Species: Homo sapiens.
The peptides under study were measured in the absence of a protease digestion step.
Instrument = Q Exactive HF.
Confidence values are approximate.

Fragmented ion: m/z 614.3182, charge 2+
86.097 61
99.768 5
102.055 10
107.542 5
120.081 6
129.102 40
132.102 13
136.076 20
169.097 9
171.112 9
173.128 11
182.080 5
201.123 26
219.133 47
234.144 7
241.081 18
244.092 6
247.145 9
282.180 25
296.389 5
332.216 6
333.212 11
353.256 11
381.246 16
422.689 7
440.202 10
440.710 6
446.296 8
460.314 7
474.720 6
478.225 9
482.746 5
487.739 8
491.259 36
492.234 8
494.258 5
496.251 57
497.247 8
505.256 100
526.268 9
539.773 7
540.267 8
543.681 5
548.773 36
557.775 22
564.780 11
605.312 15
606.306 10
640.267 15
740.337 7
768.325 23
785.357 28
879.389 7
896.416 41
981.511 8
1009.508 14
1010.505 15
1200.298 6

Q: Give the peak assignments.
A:
m/z 505.256: b8++
m/z 86.097: imm L/I
m/z 496.251: b8-H2O++
m/z 219.133: y2
m/z 896.416: b7
m/z 548.773: b9++
m/z 201.123: y2-H2O
m/z 768.325: b6
m/z 241.081: b2
m/z 640.267: b5
m/z 605.312: prec-H2O++
m/z 1010.505: b8 13C
m/z 1009.508: b8
m/z 132.102: y1
m/z 440.202: b7-NH3++
m/z 102.055: imm E
m/z 981.511: a8
m/z 879.389: b7-NH3
m/z 460.314: y4
m/z 244.092: internal-EN
m/z 332.216: y3

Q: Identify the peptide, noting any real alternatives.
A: [-17.0265]-QEENRQKLSL - 0.99

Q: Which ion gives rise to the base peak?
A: The ion at m/z 505.256 is b8++, corresponding to the first 8 residues (QEENRQKL), charge 2+.

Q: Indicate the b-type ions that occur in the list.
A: b2, b5, b6, b7, b8 and b9.

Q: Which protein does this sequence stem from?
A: Myosin-9 (MYH9, P35579), residues 1318 to 1327.

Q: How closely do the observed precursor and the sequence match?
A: The theoretical m/z is 614.3200, which gives an error of -3.0 ppm.